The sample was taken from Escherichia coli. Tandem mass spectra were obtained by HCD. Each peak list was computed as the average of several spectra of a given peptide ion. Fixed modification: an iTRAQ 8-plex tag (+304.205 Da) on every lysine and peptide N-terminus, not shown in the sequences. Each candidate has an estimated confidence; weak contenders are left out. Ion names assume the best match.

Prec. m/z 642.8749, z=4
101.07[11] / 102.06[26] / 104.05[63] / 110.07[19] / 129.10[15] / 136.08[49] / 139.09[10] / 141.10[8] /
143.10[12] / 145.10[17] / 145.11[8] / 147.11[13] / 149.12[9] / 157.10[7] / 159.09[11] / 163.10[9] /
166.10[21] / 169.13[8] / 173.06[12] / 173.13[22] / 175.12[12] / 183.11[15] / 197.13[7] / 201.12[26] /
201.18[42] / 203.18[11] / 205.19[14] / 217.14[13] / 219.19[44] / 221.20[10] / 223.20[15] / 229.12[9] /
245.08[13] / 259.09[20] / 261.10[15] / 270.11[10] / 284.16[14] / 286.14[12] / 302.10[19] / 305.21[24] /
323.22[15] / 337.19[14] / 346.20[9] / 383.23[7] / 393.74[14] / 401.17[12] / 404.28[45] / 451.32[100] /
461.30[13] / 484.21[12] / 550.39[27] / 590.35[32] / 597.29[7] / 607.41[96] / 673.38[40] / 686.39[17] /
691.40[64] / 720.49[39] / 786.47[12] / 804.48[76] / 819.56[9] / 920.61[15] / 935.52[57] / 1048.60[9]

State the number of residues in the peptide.
The peptide has 19 residues.

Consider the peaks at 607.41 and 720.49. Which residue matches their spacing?
With a residue mass of 113.08, leucine or isoleucine (L/I) matches the gap of 113.08.

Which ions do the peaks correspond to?
451.32  y1 +K
550.39  y2 +V
607.41  y3 +G
720.49  y4 +L
819.56  y5 +V
920.61  y6 +T
404.28  b1 +V
461.30  b2 +G
590.35  b3 +E
691.40  b4 +T
804.48  b5 +L
935.52  b6 +M
1048.60  b7 +I
673.38  b4-H2O
786.47  b5-H2O
129.10  internal GV-CO
157.10  internal GV
173.06  internal GD
173.13  internal VT-CO
183.11  internal VT-H2O
201.12  internal VT
229.12  internal EV
245.08  internal DE
286.14  internal IGD
302.10  internal GDE
401.17  internal GDEV
102.06  imm. E
104.05  imm. M
305.21  intact tag

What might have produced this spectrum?
VGETLMIGDEVTVTVLGVK
Confidence: secure

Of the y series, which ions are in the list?
y1, y2, y3, y4, y5 and y6.